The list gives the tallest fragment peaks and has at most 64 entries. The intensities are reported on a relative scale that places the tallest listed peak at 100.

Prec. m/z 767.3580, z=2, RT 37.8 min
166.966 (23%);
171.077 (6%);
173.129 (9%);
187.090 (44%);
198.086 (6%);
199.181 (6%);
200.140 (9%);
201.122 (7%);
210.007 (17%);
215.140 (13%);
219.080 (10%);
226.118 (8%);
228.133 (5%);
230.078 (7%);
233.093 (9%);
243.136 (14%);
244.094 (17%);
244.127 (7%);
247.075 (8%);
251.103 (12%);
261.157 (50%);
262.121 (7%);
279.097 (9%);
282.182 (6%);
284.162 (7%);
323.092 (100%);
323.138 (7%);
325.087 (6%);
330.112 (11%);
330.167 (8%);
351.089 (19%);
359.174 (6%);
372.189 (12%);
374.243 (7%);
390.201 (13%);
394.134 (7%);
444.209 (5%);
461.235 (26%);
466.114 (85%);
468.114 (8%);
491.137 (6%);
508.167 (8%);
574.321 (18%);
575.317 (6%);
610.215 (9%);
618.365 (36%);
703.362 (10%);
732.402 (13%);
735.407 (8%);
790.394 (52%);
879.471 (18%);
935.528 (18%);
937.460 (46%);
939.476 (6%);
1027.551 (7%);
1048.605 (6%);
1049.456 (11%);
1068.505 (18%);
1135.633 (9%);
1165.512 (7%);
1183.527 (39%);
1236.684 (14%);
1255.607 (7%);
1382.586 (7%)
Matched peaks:
261.157	y2 +NK
374.243	y3 +L
618.365	y5 +PF
732.402	y6 +N
879.471	y7 +F
1255.607	y10 +DNF
279.097	b2 +YD
508.167	b4 +DN
244.127	y2-NH3
491.137	b4-NH3
251.103	a2
Proposed peptide: YDDNFFNPFLNK, near certain
Elemental formula: C73H96N16O21
Theoretical neutral mass: 1532.6936 Da
Precursor error: +5.1 ppm
Matched intensity: 17%
Backbone bonds with an ion: 7 of 11
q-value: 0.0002
Measured neutral mass: 1532.701 Da

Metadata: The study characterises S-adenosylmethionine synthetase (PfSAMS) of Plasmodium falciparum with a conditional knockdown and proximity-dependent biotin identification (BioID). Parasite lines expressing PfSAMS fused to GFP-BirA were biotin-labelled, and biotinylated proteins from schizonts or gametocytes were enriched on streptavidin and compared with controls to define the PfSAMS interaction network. Sample conditions: organism: Plasmodium falciparum; strain: NF54; extract: streptavidin pull-down of biotinylated proteins; method: nanoLC-MS/MS Orbitrap Exploris 480 DDA positive mode. The proteins were cleaved with trypsin. Fragmentation by HCD.